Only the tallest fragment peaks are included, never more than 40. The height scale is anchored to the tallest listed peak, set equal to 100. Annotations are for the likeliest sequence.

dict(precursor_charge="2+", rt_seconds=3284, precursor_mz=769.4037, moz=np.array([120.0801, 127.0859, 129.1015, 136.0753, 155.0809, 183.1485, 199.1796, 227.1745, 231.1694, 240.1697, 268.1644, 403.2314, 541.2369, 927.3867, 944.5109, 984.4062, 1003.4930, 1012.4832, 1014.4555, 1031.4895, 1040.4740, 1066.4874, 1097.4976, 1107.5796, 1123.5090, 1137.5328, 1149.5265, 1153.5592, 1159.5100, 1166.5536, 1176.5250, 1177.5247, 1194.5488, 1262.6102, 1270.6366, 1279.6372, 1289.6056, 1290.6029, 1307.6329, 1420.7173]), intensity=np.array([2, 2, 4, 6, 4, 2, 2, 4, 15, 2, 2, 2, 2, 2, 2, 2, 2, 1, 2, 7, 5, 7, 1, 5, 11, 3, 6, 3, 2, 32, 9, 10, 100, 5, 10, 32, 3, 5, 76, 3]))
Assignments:
127.09: a2
136.08: imm(Y)
155.08: b2
199.18: internal IL-CO
227.17: internal IL
231.17: y2
240.17: a3
268.16: b3
944.51: y9
1066.49: b9
1107.58: y10
1123.51: b10
1166.55: a11
1177.52: b11-NH3
1194.55: b11
1270.64: y11
1279.64: a12
1290.60: b12-NH3
1307.63: b12
1420.72: b13
Leading candidate: GPIYYRDSNGAILV - high
Mods: none
Calculated monoisotopic mass: 1536.7936 Da
Error: -0.5 ppm
Cleavages seen: 9 of 13
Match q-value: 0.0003
Species: Bos taurus
Order not fixed by the main ion series: G1-P2, R6-N9

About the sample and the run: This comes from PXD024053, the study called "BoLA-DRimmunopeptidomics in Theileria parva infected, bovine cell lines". The sample originates from Bos taurus. Undigested sample; no protease applied.